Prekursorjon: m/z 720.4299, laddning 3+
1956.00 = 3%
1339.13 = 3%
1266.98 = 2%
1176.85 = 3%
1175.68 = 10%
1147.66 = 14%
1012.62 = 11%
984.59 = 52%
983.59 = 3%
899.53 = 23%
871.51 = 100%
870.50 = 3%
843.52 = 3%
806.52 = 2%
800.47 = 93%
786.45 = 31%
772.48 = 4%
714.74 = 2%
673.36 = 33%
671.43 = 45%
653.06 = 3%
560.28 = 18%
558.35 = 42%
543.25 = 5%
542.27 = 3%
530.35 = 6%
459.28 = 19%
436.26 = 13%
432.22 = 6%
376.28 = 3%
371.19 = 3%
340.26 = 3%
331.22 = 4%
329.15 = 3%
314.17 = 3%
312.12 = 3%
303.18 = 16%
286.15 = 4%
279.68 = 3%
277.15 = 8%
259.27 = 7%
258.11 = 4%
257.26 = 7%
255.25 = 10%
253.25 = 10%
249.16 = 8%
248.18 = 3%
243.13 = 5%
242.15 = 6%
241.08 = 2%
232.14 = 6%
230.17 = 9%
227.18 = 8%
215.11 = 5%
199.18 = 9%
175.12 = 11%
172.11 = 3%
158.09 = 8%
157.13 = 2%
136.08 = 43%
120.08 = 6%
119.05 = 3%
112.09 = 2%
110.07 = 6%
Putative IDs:
* (+229.16)-TQVLEAIYLILLQEAGR	very high
Modifications: a TMT 6/10/11-plex tag on the N-terminus; Elemental formula: C96[13C]4H168N23[15N]O28; Precursor mass error: +5.3 ppm; Share of listed intensity explained: 87%; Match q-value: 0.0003; Measured neutral mass: 2158.268 Da
What each peak is: 112.09 (R-NH3 immonium), 136.08 (Y immonium), 158.09 (y(1)-NH3+), 175.12 (y(1)+), 199.18 (internal LI-CO), 215.11 (y(2)-NH3+), 227.18 (internal LI), 230.17 (whole tag), 232.14 (y(2)+), 242.15 (internal LQ), 243.13 (internal LE), 249.16 (internal IY-CO), 258.11 (internal QE), 277.15 (internal IY), 286.15 (y(3)-NH3+), 303.18 (y(3)+), 314.17 (internal LEA), 329.15 (internal QEA), 331.22 (b(1)+), 340.26 (internal LIL), 371.19 (internal LQE), 432.22 (y(4)+), 459.28 (b(2)+), 530.35 (a(3)+), 542.27 (y(5)-H2O+), 543.25 (y(5)-NH3+), 558.35 (b(3)+), 560.28 (y(5)+), 671.43 (b(4)+), 673.36 (y(6)+), 772.48 (a(5)+), 786.45 (y(7)+), 800.47 (b(5)+), 843.52 (a(6)+), 871.51 (b(6)+), 899.53 (y(8)+), 984.59 (b(7)+), 1012.62 (y(9)+), 1147.66 (b(8)+), 1175.68 (y(10)+)

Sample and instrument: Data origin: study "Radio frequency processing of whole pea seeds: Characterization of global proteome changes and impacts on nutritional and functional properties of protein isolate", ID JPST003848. In terms of species, the sample is from Lathyrus oleraceus subsp. oleraceus. Protein isolate from pea seeds, TMT labelling, fractionation into 8 fractions per plex, LC-MS/MS on Q Exactive. Experimental condition: material: seed protein isolate. Enzyme: trypsin. Spectra from Q Exactive.